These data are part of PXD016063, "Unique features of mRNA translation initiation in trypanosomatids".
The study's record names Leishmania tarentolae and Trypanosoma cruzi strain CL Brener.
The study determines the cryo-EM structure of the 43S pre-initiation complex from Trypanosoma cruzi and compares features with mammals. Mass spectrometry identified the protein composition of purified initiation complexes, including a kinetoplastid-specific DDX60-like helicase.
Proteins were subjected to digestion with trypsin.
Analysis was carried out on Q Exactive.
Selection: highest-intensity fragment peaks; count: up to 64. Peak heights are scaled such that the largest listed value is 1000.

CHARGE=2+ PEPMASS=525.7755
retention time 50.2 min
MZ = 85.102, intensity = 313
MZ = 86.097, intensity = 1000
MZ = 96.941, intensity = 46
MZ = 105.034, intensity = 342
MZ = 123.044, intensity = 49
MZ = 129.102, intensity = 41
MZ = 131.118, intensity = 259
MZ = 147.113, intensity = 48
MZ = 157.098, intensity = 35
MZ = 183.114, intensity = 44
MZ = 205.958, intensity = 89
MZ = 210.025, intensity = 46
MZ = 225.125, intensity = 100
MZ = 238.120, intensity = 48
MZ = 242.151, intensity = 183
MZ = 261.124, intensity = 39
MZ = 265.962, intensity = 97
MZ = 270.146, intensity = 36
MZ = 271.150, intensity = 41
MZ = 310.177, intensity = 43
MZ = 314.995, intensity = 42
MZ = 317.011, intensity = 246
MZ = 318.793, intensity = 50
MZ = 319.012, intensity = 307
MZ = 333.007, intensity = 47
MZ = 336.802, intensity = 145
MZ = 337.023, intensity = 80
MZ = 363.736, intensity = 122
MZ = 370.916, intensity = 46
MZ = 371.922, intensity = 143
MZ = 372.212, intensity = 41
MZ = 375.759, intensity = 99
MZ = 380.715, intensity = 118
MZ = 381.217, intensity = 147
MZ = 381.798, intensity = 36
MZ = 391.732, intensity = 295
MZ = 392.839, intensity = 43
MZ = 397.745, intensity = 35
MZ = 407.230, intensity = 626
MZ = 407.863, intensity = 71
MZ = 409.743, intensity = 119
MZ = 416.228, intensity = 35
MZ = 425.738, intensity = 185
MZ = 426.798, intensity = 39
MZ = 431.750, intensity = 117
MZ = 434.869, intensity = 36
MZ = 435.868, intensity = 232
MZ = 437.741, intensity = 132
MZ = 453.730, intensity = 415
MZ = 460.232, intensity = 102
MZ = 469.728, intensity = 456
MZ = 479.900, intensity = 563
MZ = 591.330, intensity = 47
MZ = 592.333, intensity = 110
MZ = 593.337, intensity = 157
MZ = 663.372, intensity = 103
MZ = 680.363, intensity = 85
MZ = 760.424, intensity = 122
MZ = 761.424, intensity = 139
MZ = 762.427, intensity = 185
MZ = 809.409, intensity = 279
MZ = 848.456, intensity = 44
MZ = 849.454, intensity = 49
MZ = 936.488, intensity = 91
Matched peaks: 86.097 (imm(L/I)) | 407.230 (y3) | 809.409 (y7) | 242.151 (b2) | 593.337 (y5) | 460.232 (y8-H2O++) | 225.125 (b2-NH3) | 680.363 (y6) | 147.113 (y1) | 310.177 (y2) | 129.102 (y1-H2O)
Best match: LQESSVPYK (prob. 0.99)
Modified residues: none
Theoretical neutral mass: 1049.5393 Da
Error: -2.7 ppm
Intensity explained: 28%
Cleavages seen: 6 of 8
Neutral mass: 1049.536 Da